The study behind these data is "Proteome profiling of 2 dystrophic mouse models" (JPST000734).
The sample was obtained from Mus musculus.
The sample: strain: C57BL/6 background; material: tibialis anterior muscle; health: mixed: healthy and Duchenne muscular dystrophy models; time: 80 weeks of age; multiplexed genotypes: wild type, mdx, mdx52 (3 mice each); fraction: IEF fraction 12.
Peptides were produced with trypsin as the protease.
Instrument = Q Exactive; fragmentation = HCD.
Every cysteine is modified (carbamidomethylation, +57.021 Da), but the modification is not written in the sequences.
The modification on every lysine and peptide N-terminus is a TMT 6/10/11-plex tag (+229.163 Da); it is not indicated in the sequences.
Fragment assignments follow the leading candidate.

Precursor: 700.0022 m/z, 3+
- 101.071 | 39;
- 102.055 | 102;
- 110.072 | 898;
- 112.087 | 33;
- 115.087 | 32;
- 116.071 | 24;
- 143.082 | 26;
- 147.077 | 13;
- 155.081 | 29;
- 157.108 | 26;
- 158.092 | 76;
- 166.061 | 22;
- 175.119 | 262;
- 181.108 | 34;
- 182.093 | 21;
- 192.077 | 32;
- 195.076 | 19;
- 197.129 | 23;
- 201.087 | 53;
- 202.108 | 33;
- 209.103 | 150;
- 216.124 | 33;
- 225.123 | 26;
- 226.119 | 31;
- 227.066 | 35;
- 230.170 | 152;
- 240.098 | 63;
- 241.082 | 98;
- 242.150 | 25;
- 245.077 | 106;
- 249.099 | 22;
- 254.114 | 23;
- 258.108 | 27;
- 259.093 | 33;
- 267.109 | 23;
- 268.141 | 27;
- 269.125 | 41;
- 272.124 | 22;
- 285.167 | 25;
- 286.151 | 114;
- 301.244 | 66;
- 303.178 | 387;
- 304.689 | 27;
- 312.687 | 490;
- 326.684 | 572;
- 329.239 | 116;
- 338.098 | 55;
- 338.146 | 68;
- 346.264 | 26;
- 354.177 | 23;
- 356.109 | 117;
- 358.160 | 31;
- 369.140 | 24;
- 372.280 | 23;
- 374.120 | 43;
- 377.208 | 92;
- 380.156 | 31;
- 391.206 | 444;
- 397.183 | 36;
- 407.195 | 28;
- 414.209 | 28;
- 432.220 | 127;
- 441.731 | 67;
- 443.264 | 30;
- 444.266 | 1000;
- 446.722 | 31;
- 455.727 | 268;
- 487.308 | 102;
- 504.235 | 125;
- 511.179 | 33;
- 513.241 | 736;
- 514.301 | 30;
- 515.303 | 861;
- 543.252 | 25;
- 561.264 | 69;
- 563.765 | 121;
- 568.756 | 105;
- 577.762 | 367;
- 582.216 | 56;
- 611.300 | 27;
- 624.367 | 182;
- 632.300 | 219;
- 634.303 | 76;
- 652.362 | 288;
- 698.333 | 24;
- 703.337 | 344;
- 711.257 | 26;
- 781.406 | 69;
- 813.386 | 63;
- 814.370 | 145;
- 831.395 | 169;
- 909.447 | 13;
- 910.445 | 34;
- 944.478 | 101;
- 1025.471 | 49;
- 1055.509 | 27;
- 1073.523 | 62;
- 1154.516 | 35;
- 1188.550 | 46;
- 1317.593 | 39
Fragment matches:
  101.07 imm Q
  102.06 imm E
  110.07 imm H
  112.09 imm R-NH3
  115.09 int AA-CO
  143.08 int AA
  157.11 y1-H2O
  158.09 y1-NH3
  175.12 y1
  181.11 int AH-CO
  201.09 int AE
  209.10 int AH
  227.07 int ED-H2O
  230.17 whole tag
  240.10 int EQ-H2O
  241.08 int EE-H2O
  242.15 int LQ
  245.08 int ED
  249.10 int HE-H2O
  254.11 int AAE-H2O
  258.11 int EQ
  259.09 int EE
  267.11 int HE
  272.12 int AAE
  285.17 y2-H2O
  286.15 y2-NH3
  301.24 a1
  303.18 y2
  326.68 b4 2+
  329.24 b1
  338.15 int AHE
  356.11 int EED-H2O
  358.16 int DEL
  374.12 int EED
  391.21 b5 2+
  407.20 y7-H2O 2+
  414.21 y3-H2O
  432.22 y3
  444.27 b2
  446.72 b6-H2O 2+
  455.73 b6 2+
  487.31 a3
  504.24 b7-H2O 2+
  511.18 int HEED
  513.24 b7 2+
  515.30 b3
  543.25 y4-H2O
  561.26 y4
  568.76 b8-H2O 2+
  577.76 b8 2+
  624.37 a4
  632.30 y5
  634.30 b9 2+
  652.36 b4
  698.33 b10 2+
  703.34 y6
  781.41 b5
  813.39 y7-H2O
  814.37 y7-NH3
  831.40 y7
  910.45 b6
  944.48 y8
  1025.47 b7
  1055.51 y9-H2O
  1073.52 y9
  1154.52 b8
  1188.55 y10
  1317.59 y11
Likeliest peptide: VDAHEEDELQAAEEQR
ID confidence: 0.99
Theoretical neutral mass: 2096.9813 Da; Cleavages seen: 15 of 15; Organism: Mus musculus; Observed mass: 2096.985 Da